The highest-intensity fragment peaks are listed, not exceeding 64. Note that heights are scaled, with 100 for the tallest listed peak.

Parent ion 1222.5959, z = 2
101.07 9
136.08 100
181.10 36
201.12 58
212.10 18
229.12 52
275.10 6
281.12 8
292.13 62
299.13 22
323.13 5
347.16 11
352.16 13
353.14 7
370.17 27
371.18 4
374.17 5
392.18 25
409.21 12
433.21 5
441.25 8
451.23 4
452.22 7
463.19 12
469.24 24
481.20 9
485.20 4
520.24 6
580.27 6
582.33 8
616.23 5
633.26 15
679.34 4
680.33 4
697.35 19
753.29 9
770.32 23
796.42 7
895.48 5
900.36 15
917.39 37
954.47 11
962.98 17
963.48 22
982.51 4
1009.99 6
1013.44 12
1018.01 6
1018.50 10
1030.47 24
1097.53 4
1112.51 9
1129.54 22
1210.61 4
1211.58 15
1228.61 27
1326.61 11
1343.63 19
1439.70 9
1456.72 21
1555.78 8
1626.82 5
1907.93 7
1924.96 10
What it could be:
- DIYQPNSAVLDVVIFHRDDNN (99%)
Molecular formula: C107H162N30O36; Calculated monoisotopic mass: 2443.1768 Da; Error: +0.2 ppm; Cleavages seen: 13 of 20; Protein match: Allergen Cr-PI (LOC103514781, A0A1S4EI64); Residues: 994-1014; Protein's organism: Diaphorina citri; Order taken from the database: D1-I2, P5-S7, R17-N21
Assigned peaks: y5 (633.26), y6 (770.32), y7 (917.39), y8 (1030.47), y9 (1129.54), y10 (1228.61), y11 (1343.63), y12 (1456.72), y13 (1555.78), y14 (1626.82), y17 (1924.96), y17(2+) (962.98), b2 (229.12), b3 (392.18), b4 (520.24), y5-NH3 (616.23), y6-NH3 (753.29), y7-NH3 (900.36), y8-NH3 (1013.44), y9-NH3 (1112.51), y10-NH3 (1211.58), y11-NH3 (1326.61), y12-NH3 (1439.70), y17-NH3 (1907.93), y17-NH3(2+) (954.47), y18-H2O(2+) (1018.01), y18-NH3(2+) (1018.50), b3-H2O (374.17), a2 (201.12), int PN (212.10), int PNS-H2O (281.12), int YQ (292.13), int PNS (299.13), int PNSA (370.17), int PNSAV (469.24), int PNSAVL (582.33), imm Q (101.07), imm Y (136.08), y17(2+) isotope (963.48)

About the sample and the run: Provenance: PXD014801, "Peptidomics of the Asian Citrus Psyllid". Taxonomy: Diaphorina citri. The peptides under study were measured in the absence of a protease digestion step. Recorded on Orbitrap Fusion Lumos.